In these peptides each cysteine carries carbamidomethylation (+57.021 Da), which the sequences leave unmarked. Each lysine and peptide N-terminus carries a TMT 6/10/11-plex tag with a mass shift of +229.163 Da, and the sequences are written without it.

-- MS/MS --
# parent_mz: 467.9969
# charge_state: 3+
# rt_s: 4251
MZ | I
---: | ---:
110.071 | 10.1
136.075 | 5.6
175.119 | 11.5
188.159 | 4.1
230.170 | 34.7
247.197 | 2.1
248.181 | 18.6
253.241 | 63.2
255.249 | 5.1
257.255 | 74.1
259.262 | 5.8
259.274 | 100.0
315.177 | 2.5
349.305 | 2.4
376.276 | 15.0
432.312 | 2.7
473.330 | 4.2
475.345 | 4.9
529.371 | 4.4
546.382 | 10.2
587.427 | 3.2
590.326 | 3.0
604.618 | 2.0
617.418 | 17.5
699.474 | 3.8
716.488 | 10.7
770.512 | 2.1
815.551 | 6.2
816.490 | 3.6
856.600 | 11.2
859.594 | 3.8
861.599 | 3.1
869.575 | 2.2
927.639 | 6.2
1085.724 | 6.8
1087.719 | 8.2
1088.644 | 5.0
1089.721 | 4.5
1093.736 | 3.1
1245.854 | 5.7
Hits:
1) KVVAAVK: near certain
Error: +0.1 ppm
Bonds covered: 6 of 6
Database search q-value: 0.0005
Protein: Isoleucine--tRNA ligase, cytoplasmic (MGAL_10B019699, A0A8B6DZ60)
Position in protein: 910-916
Precursor neutral mass: 1400.969 Da
Order taken from the database: none
Peak assignments:
ion	m/z
cleaved tag	230.170
y4	617.418
y1	376.276
b4	856.600
y5	716.488
y3	546.382
y6	815.551
b5	927.639
y2	475.345
b1	587.427

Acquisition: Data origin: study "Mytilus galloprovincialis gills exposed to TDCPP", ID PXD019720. Sample organism: Mytilus galloprovincialis. Conditions of this sample: run type: fraction series; material: gills; mixed conditions: control, solvent control (acetone) and TDCPP 10 µg/L at 7 and 28 days; extract: high pH reversed-phase peptide fraction; fraction: fraction 8. Digestion: trypsin. The experiment used LTQ Orbitrap Elite as its mass spectrometer.